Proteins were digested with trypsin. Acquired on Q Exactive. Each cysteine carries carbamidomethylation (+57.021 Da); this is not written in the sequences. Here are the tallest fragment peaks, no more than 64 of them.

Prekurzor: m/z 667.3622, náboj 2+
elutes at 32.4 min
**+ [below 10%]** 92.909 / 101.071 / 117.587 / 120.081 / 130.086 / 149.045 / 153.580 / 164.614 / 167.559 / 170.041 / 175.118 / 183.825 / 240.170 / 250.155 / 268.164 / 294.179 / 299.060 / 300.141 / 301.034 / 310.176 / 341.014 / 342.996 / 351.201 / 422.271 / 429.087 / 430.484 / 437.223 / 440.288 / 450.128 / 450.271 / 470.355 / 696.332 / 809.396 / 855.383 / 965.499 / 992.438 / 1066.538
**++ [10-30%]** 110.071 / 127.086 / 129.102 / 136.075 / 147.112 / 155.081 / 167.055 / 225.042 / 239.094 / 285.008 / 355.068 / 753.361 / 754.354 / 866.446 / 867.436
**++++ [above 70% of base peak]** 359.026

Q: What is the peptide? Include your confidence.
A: GPLTVIGPHGTER
ID confidence: 99%
Close rivals: none close

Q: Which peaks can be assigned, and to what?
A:
mz,ion
175.118,y1+ +R
696.332,y6+
753.361,y7+ +G
866.446,y8+ +I
965.499,y9+ +V
155.081,b2+ +GP
268.164,b3+ +L
250.155,b3-H2O+
351.201,b4-H2O+
450.271,b5-H2O+
127.086,a2+
240.170,a3+
110.071,imm H

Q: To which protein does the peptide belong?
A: Putative Ribonuclease Z (NITMOv2_0470, A0A0K2G7H4), residues 87 to 99.

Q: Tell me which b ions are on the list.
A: b2 and b3.

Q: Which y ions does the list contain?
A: y1, y6, y7, y8 and y9.

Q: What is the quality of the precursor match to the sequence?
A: -3.9 ppm, based on a calculated m/z of 667.3648.